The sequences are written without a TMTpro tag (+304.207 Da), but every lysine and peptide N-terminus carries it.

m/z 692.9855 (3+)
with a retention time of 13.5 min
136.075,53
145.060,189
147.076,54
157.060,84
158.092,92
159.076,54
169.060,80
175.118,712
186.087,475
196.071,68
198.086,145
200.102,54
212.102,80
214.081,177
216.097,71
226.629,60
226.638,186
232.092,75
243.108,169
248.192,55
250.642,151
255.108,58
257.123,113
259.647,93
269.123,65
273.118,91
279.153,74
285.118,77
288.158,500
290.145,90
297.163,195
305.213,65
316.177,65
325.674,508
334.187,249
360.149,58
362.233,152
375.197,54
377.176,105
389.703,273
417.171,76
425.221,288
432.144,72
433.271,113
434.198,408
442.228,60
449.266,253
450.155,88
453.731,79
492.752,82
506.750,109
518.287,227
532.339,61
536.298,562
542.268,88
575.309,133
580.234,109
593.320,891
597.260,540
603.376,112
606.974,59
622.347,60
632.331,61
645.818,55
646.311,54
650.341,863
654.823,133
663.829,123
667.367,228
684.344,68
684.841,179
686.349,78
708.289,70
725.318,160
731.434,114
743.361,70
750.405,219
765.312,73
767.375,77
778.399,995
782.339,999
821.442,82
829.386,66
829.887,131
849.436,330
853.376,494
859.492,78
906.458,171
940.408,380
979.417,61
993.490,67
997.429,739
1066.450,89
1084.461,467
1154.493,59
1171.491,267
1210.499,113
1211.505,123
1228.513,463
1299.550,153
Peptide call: GSSGGQAGSSGSAGQYGSDR (99%)
Modifications: only the fixed ones | Molecular formula: C75[13C]7H130N26[15N]2O35 | Monoisotopic mass: 2075.9429 Da | Mass error: -4.0 ppm | Matched intensity: 70% | Bond coverage: 19 of 19 | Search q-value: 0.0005 | Protein match: Myozenin-1 (Myoz1, Q9JK37) | Residues: 110-129 | Taxon: Mus musculus
Annotation: 175.118 (y1), 290.145 (y2), 377.176 (y3), 434.198 (y4), 597.260 (y5), 725.318 (y6), 782.339 (y7), 853.376 (y8), 940.408 (y9), 997.429 (y10), 1084.461 (y11), 1171.491 (y12), 1228.513 (y13), 1299.550 (y14), 362.233 (b1), 449.266 (b2), 536.298 (b3), 593.320 (b4), 650.341 (b5), 778.399 (b6), 849.436 (b7), 906.458 (b8), 993.490 (b9), 158.092 (y1-NH3), 273.118 (y2-NH3), 360.149 (y3-NH3), 417.171 (y4-NH3), 580.234 (y5-NH3), 708.289 (y6-NH3), 765.312 (y7-NH3), 979.417 (y10-H2O), 1066.450 (y11-H2O), 1210.499 (y13-H2O), 518.287 (b3-H2O), 575.309 (b4-H2O), 632.331 (b5-H2O), 622.347 (a5), 750.405 (a6), 821.442 (a7), 145.060 (SG internal), 159.076 (SA internal), 186.087 (GQ internal), 198.086 (AGS-H2O internal), 200.102 (QA internal), 214.081 (SSG-H2O internal), 216.097 (AGS internal), 232.092 (SSG internal), 243.108 (GGQ internal), 257.123 (GQA internal), 136.075 (immonium Y), 305.213 (tag ion), 1211.505 (y13-H2O isotope)

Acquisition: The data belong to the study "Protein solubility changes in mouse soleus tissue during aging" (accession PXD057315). The sample analysed here came from Mus musculus. Protease: trypsin. MS instrument: Orbitrap Exploris 480 | fragmentation: HCD.